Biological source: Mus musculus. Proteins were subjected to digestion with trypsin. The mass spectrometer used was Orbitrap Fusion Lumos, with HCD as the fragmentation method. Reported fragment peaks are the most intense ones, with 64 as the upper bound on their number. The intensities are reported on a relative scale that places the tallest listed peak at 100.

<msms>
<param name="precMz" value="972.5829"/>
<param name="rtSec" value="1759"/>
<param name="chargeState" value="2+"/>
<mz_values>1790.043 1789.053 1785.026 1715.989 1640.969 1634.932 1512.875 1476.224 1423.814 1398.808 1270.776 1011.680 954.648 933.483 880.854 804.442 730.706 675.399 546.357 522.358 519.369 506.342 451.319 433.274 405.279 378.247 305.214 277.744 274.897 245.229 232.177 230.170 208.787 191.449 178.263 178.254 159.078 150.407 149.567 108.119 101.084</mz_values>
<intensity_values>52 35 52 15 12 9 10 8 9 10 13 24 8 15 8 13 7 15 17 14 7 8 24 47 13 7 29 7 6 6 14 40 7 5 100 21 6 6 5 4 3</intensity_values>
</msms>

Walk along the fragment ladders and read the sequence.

The precursor ion at m/z 972.5829 carries charge 2+, so its neutral mass is 1943.151 Da.

Here is the y series, read from the C-terminus and starting from water plus a proton (19.018):
y1 451.319: +432.301 = K(+304.21)
y2 522.358: +71.039 = A
y4 1011.680: +489.322 = possibly G + K(+304.21) (order not shown)
y ion 1398.808: +387.128 = a gap (residues unknown)
From the last y ion to the intact peptide (MH+): 545.35 = possibly L/I + Q, after taking off the terminal +304.21 (order not shown)

b-ion series, N-terminus onward, starting at 1.007 (a proton):
b1 433.274: +432.267 = Q with the terminal +304.21
b2 546.357: +113.083 = L/I
b3 675.399: +129.042 = E
b4 804.442: +129.043 = E
b5 933.483: +129.041 = E

Putting the steps together: (tmtpro)-QLEEE<489.322>AK(tmtpro). This is not a full sequence. L = Leu or Ile.

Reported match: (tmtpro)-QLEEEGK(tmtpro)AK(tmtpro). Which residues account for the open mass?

489.322 = GK(tmtpro) (calculated 489.324)
Peptide mass: 1943.151 Da (calculated).

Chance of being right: 0.99
Matched peaks:
m/z 305.21: whole tag
m/z 405.28: a1
m/z 433.27: b1
m/z 451.32: y1
m/z 506.34: y4²⁺
m/z 522.36: y2
m/z 546.36: b2
m/z 675.40: b3
m/z 804.44: b4
m/z 933.48: b5
m/z 1011.68: y4
m/z 1398.81: y7